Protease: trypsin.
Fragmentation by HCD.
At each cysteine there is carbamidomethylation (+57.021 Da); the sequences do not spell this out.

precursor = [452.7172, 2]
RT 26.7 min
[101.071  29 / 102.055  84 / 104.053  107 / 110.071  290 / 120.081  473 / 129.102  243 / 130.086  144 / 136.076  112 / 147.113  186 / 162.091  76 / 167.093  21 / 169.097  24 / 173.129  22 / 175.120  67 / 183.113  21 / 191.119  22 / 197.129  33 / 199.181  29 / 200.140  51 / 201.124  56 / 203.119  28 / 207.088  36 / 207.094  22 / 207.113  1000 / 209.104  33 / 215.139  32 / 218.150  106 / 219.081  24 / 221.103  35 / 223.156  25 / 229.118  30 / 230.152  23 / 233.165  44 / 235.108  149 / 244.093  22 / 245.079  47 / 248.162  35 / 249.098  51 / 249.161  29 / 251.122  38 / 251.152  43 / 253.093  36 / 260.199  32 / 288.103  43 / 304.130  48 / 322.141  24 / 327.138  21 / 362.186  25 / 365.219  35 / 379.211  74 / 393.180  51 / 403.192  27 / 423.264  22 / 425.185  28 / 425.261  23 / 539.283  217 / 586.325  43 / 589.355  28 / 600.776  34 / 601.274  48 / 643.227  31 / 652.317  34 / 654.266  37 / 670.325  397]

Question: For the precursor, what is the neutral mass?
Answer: 903.420 Da, the result of (m/z minus 1.00728) times 2.

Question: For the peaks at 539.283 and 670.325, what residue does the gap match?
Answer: The difference is 131.042, which corresponds to methionine (M), residue mass 131.040.

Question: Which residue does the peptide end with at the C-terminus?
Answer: Lysine, written K.

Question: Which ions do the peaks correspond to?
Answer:
207.113 a2
120.081 imm. F
670.325 y6
129.102 y1-H2O
539.283 y5
147.113 y1
235.108 b2
130.086 y1-NH3
104.053 imm. M
218.150 y2
201.124 y2-NH3
200.140 y2-H2O
393.180 int. SSFA
304.130 int. SSF-H2O
365.219 y3
652.317 y6-H2O
219.081 int. MS
322.141 int. SSF

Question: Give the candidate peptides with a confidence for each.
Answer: SFMSSFAK
Confidence: near certain

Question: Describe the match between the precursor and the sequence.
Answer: Referenced to the computed m/z of 452.7153, the error is +4.2 ppm.

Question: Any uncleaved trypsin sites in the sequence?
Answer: None present.